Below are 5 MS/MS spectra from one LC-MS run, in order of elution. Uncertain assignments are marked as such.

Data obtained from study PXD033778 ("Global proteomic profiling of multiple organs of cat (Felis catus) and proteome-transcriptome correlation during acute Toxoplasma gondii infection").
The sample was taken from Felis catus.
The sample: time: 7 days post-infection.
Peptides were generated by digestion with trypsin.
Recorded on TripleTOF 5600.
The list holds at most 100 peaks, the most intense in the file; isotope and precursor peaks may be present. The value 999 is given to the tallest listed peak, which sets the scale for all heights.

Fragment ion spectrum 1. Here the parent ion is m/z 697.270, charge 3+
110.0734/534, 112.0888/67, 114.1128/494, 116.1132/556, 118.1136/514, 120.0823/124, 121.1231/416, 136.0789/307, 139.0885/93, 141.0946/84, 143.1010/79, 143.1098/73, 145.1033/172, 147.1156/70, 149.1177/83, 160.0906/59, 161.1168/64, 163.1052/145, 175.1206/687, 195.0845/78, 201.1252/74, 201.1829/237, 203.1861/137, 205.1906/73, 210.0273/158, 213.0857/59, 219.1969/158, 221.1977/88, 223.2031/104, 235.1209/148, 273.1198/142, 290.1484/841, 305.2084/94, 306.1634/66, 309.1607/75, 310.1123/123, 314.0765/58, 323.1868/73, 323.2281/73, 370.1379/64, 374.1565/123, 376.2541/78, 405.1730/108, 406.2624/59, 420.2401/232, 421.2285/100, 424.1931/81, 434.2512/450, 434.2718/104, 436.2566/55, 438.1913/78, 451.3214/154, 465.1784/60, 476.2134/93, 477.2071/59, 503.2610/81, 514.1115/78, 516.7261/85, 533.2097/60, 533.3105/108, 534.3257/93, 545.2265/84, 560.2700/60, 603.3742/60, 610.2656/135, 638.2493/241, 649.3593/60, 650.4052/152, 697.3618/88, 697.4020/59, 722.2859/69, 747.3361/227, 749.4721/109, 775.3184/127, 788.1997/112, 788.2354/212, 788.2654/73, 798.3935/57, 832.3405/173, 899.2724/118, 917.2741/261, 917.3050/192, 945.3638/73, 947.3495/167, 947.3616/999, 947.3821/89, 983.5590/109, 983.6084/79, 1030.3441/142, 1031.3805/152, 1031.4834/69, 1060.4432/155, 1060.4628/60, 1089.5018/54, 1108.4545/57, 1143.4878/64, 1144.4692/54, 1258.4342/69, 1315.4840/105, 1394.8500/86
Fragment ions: no assignments
Best hit: no confident match

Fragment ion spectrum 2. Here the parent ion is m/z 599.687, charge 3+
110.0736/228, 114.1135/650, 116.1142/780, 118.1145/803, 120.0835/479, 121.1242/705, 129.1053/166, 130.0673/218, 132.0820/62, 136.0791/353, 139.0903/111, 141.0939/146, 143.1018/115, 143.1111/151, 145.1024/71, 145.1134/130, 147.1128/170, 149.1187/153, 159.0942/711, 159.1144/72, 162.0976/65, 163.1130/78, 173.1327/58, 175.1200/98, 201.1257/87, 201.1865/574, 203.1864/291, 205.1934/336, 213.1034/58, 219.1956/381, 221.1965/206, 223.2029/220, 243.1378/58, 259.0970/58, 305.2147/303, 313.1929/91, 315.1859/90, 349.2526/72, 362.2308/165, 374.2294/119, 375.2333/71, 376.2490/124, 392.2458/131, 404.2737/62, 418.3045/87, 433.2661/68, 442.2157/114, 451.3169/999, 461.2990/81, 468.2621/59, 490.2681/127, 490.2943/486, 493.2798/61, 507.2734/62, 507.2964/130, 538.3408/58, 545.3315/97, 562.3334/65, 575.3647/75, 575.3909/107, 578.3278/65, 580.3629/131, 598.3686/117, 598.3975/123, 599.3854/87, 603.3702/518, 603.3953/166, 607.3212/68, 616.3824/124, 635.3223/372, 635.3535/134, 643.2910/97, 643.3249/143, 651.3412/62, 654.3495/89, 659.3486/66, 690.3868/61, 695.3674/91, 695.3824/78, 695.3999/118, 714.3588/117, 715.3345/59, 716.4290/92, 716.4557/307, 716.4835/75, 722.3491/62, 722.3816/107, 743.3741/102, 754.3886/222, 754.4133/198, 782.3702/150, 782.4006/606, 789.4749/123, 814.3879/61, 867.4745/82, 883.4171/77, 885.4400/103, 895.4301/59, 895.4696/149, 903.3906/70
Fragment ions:
y1 451.3169
y2 580.3629
y3 695.3824
b1 362.2308
b2 490.2943
b3 603.3702
b4 716.4557
a3 575.3909
reporter ion 114.1135
reporter ion 116.1142
reporter ion 118.1145
Best hit: (itraq8)-GQLLLSSVDEK(itraq8) (confidence 80%) or another sequence or form (confidence 20%)

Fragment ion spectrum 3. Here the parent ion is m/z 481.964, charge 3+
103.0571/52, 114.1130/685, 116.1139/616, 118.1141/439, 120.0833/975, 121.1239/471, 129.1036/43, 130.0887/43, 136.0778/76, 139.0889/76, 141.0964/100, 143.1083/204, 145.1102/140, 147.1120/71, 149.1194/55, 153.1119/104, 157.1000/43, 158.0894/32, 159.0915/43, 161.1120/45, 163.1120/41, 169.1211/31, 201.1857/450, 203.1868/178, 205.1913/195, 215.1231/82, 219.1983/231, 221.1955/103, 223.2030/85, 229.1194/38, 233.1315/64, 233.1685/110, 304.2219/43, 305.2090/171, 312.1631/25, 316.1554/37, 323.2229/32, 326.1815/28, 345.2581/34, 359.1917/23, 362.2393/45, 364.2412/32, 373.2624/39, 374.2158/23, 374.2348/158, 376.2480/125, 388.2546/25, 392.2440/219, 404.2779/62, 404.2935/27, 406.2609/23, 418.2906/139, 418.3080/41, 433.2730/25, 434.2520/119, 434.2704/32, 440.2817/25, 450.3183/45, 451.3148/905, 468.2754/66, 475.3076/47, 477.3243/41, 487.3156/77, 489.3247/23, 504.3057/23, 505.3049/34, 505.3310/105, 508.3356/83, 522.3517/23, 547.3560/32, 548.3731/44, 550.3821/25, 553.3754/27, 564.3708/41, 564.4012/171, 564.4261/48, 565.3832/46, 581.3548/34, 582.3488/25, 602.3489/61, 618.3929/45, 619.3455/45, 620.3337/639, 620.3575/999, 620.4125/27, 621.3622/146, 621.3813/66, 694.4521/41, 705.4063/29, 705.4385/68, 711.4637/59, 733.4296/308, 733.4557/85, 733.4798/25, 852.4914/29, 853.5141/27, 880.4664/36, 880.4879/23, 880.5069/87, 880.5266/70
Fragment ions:
y1 451.3148
y2 564.4012
y3 711.4637
b1 392.2440
b2 505.3310
b3 620.3575
b4 733.4296
b5 880.5069
y3-17 694.4521
b2-18 487.3156
b3-18 602.3489
a2 477.3243
a4 705.4385
reporter ion 114.1130
reporter ion 116.1139
reporter ion 118.1141
b3+i 621.3622
Best hit: (itraq8)-SLDIFIK(itraq8) (confidence 80%) or another sequence or form (confidence 20%)

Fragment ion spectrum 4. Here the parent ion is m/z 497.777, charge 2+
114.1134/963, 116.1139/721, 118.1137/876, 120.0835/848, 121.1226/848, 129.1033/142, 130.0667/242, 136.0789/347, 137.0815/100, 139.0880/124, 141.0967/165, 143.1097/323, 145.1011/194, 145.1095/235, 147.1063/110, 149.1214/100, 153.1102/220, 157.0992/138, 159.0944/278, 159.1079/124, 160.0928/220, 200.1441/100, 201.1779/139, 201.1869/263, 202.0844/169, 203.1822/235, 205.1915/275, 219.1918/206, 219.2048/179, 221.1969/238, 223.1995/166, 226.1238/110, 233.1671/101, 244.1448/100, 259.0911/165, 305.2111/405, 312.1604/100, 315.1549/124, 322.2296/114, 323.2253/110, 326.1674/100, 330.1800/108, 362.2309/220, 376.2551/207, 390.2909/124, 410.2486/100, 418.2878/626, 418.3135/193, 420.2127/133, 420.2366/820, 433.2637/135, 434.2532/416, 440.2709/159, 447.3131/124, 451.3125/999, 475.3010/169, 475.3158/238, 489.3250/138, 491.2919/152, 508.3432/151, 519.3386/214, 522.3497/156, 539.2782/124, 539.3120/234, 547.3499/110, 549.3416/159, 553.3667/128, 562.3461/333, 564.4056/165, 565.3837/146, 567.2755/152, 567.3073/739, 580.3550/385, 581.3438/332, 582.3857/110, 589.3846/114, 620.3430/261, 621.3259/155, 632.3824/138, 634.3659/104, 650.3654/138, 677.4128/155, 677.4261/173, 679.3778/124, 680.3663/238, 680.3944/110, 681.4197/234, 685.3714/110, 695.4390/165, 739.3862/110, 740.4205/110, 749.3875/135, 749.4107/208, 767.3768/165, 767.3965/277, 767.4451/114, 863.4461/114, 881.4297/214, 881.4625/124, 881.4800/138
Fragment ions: no assignments
Best hit: unidentified

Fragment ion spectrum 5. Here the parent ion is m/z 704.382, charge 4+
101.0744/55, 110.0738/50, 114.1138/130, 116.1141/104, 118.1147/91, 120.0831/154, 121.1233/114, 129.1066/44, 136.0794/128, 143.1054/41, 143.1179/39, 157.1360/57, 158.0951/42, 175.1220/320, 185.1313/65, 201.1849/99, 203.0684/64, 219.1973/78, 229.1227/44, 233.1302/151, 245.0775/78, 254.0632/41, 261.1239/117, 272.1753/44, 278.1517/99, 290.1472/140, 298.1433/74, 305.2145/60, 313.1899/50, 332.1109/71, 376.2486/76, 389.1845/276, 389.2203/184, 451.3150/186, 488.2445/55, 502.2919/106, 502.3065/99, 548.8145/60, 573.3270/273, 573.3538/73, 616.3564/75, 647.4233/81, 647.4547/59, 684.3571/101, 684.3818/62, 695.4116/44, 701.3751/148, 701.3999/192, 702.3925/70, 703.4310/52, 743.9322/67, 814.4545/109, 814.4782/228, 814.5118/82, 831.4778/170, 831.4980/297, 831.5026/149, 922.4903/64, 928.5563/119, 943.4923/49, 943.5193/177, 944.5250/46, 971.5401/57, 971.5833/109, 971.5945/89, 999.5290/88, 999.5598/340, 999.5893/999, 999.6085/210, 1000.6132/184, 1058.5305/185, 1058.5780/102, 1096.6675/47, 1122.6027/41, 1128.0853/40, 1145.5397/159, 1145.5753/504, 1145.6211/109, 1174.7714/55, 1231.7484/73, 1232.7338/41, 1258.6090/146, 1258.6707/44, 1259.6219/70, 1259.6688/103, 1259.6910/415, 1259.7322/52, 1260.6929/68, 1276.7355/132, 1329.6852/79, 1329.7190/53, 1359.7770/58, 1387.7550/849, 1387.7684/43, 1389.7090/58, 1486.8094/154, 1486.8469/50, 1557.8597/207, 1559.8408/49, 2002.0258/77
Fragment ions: no assignments
Best hit: no confident match